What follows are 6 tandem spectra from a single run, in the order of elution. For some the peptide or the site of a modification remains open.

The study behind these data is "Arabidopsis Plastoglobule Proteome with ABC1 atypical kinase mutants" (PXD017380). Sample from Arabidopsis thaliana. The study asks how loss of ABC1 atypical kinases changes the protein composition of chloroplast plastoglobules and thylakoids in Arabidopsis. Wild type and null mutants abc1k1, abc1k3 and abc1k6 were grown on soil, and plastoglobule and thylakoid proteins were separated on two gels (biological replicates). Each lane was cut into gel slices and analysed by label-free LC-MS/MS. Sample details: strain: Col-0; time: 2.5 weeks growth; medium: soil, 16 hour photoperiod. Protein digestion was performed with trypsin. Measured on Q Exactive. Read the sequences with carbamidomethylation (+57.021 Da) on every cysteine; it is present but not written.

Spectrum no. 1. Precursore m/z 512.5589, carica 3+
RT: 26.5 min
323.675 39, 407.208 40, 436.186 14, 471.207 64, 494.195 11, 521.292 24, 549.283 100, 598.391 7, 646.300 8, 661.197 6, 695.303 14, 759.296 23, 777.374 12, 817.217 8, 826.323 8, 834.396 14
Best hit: SGHPGLPMGCAPMSH, 90%
PTMs: only the fixed ones; Calculated monoisotopic mass: 1534.6479 Da; Measured neutral mass: 1534.655 Da; Peptide ends: one end was not made by the enzyme
Assignments:
549.283  b6
471.207  y4
323.675  b7^2
759.296  y7
834.396  b9
436.186  b5
777.374  b8
494.195  y9^2

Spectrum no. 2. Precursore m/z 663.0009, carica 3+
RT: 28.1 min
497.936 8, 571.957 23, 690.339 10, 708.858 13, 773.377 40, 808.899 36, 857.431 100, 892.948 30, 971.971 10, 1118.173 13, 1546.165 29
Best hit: TTAPAESTASVDADRLEPR, 90%
PTMs: none; Calculated monoisotopic mass: 1985.9654 Da; Measured neutral mass: 1985.981 Da; Peptide ends: one end was not made by the enzyme
Assignments:
857.431  y16^2
773.377  y14^2
808.899  y15^2
892.948  y17^2
571.957  y16^3
708.858  y13^2

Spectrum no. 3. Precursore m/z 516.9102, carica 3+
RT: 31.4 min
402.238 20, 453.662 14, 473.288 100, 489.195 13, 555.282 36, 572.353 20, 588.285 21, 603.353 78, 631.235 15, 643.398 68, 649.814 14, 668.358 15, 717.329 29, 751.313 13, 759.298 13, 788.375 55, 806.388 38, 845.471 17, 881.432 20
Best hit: SYLENQM[Oxidation]AVALGGR and an aluminium ion in place of three protons (+23.958 Da), position not fixed by the fragments, 40%
Measured neutral mass: 1547.709 Da
Assignments:
473.288  y5
643.398  y7
572.353  y6
631.235  b5
649.814  y12^2
759.298  b6

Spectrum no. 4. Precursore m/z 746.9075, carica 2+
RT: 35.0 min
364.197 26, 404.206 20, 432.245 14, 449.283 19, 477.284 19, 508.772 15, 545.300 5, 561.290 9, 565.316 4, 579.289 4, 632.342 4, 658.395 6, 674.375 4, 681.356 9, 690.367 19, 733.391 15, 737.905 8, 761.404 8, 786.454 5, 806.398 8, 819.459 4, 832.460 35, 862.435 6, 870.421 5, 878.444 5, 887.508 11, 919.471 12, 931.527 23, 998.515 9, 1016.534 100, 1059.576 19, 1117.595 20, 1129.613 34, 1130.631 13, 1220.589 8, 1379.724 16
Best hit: LPH[Oxidation]LPGTSIEGVEK, 40%; LP[Oxidation]HLPGTSIEGVEK, 35%
Measured neutral mass: 1491.800 Da
Assignments for the leading candidate:
1016.534  y10
1129.613  y11
364.197  b3
477.284  b4
690.367  y13^2
1379.724  y13
508.772  y10^2
432.245  y4
919.471  y9
681.356  y13-H2O^2
561.290  y5
998.515  y10-H2O
737.905  precursor-H2O^2
761.404  y7
862.435  y8
565.316  y11^2
674.375  y6

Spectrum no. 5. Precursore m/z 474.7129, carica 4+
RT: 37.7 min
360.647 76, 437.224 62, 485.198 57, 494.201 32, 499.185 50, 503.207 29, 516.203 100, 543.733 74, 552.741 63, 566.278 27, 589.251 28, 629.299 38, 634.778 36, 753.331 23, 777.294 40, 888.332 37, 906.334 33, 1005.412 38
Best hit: SAENNLYVVEGMQFDR + an aluminium ion in place of three protons (+23.958 Da) (site open), 40%
Measured neutral mass: 1894.822 Da
Assignments:
516.203  b5
543.733  y9-H2O^2
552.741  y9^2
499.185  b5-NH3
777.294  y6
629.299  b6
1005.412  y8
888.332  y7-H2O
906.334  y7
494.201  y8-H2O^2
503.207  y8^2

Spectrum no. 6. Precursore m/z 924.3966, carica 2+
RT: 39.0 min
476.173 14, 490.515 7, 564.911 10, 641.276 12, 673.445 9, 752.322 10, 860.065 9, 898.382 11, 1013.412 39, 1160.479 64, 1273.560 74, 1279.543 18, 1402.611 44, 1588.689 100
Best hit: VCWELFDEQSDEYK, 99%
PTMs: only the fixed ones; Calculated monoisotopic mass: 1846.7720 Da; Measured neutral mass: 1846.779 Da; Peptide ends: one end was not made by the enzyme
Assignments:
1588.689  y12
1273.560  y10
1160.479  y9
1402.611  y11
1013.412  y8
641.276  y5
898.382  y7